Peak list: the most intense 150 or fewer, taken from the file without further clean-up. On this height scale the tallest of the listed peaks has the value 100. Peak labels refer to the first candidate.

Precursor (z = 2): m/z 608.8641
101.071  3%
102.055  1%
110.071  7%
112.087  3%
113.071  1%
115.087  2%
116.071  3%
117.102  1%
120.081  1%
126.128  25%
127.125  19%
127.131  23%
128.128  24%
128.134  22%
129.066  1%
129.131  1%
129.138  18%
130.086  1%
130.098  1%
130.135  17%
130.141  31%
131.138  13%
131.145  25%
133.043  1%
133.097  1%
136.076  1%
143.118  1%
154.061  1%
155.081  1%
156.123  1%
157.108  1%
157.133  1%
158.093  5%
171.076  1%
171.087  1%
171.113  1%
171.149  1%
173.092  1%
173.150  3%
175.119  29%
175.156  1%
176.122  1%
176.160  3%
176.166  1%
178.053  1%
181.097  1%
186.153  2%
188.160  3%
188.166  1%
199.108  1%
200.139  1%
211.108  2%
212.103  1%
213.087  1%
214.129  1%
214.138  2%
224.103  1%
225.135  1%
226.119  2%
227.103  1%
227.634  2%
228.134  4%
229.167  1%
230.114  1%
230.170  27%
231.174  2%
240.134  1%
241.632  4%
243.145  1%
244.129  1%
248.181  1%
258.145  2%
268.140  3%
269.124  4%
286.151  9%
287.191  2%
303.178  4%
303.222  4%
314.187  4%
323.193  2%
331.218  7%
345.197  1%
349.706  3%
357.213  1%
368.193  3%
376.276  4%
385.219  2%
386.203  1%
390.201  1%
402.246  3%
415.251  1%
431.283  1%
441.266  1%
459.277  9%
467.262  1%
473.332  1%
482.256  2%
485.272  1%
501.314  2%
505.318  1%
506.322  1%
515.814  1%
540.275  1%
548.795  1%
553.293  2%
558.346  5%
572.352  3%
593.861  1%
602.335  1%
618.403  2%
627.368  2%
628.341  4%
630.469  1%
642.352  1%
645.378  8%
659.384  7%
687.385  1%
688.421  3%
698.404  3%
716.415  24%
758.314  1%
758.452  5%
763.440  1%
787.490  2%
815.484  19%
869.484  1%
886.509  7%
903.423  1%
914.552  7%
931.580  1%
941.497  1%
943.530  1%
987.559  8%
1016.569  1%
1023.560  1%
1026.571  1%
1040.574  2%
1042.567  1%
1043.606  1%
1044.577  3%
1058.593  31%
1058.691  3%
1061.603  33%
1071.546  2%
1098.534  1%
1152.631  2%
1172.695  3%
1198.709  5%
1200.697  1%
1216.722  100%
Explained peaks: p 1216.722, reporter 130.141, y_1 175.119, whole tag 230.170, reporter 126.128, reporter 131.145, reporter 128.128, b_5 716.415, reporter 127.131, reporter 128.134, b_6 815.484, reporter 127.125, reporter 129.138, reporter 130.135, reporter 131.138, b_2 459.277, y_2-NH3 286.151, b_4 645.378, b_7 914.552, y_6 659.384, y_8 886.509, b_1 331.218, y_7 758.452, b_3 558.346, y_1-NH3 158.093, a_1 303.222, y_2 303.178, Imm-Q 101.071, b_5-H2O 698.404, Imm-R-NH3 112.087, y_5 572.352, a_5 688.421, y_3 402.246, internal VSA 258.145, b_4-H2O 627.368, y_3-NH3 385.219, whole tag 13C 231.174, a_6 787.490, y_4 501.314, a_2 431.283, internal VSAV 357.213, reporter 129.131, y_8-NH3 869.484, y_1-H2O 157.108, y_1 13C 176.122, b_2-H2O 441.266, internal QVSA 386.203, y_6-NH3 642.352, internal VSA-H2O 240.134
Peptide: (tmt)-TQVSAVVQR, probability 0.99
PTMs: a TMT 6/10/11-plex tag on the N-terminus
Formula: C49[13C]4H94N15[15N]O16
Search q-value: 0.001
Observed mass: 1215.714 Da

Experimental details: The sample under study is from Homo sapiens. Conditions of this sample: material: esophageal biopsy; multiplexed: Barrett's esophagus, paired adjacent normal and non-Barrett's control biopsies. For digestion, trypsin was used. The instrument was Q Exactive HF-X. Charge deconvolution was applied to those fragments whose charge was readable.